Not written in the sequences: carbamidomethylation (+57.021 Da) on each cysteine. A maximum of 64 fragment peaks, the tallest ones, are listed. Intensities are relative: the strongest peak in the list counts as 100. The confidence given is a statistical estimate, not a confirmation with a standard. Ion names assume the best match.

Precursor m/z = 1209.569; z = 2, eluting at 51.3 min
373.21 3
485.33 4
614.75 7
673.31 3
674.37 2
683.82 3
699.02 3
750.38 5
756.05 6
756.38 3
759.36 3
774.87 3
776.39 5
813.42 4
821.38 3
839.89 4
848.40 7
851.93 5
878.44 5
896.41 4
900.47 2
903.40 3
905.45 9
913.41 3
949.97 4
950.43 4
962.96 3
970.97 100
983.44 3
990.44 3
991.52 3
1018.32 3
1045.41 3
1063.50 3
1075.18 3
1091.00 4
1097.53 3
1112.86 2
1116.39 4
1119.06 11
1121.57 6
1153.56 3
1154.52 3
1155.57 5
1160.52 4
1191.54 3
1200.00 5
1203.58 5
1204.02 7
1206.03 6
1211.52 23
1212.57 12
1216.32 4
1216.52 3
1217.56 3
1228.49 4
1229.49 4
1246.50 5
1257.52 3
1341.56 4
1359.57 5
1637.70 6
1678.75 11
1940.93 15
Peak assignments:
* 373.21 = y(3)
* 674.37 = y(6)
* 990.44 = y(18)++
* 1257.52 = b(11)
What it could be:
1. LPPMSEENETEGPYAVVMAPTR (0.60)
2. something unlisted (0.40)
Precursor neutral mass: 2417.123 Da

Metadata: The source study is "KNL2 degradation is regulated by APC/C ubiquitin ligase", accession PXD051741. The origin of the sample is Arabidopsis thaliana. Sample conditions: extract: IgG bead affinity purification, in-gel tryptic digest. Digestion: trypsin. Acquired on maXis.